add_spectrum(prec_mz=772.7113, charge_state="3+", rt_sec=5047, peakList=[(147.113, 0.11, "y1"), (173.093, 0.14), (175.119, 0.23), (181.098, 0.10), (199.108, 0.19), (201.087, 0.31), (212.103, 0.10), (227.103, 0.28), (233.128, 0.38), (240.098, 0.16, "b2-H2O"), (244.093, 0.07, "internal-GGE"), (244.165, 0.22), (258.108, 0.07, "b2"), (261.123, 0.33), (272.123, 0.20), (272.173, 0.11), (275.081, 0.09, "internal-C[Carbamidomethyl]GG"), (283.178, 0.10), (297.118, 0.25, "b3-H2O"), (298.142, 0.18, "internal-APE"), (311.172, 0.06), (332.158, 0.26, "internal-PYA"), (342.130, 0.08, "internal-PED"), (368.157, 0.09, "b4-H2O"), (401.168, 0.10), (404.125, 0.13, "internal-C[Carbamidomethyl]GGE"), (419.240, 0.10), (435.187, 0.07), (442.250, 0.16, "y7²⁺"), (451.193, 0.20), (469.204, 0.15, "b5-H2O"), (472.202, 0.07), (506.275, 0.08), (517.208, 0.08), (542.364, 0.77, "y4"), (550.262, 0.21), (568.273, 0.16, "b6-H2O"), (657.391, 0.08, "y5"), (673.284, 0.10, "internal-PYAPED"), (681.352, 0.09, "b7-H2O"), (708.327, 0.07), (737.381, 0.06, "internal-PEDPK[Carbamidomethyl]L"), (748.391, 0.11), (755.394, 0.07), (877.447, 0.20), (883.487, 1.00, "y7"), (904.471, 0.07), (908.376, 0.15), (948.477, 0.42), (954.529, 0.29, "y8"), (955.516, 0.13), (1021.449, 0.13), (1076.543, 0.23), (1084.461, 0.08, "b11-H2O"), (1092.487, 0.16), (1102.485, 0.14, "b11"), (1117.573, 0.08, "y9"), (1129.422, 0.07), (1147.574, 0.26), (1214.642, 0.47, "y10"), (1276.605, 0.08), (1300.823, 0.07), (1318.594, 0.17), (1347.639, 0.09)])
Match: EQGATVLC[Carbamidomethyl]GGEPYAPEDPK[Carbamidomethyl]LK
ID confidence: 35%
Close rivals: another sequence or form (65%)
Neutral mass: 2315.112 Da

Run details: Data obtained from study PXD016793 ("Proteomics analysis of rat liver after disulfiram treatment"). The sample analysed here came from Rattus norvegicus. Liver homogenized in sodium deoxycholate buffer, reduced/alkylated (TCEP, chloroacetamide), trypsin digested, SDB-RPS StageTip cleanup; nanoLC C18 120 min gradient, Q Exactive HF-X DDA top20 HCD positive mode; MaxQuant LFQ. The proteins underwent trypsin digestion. The spectra were recorded with HCD fragmentation.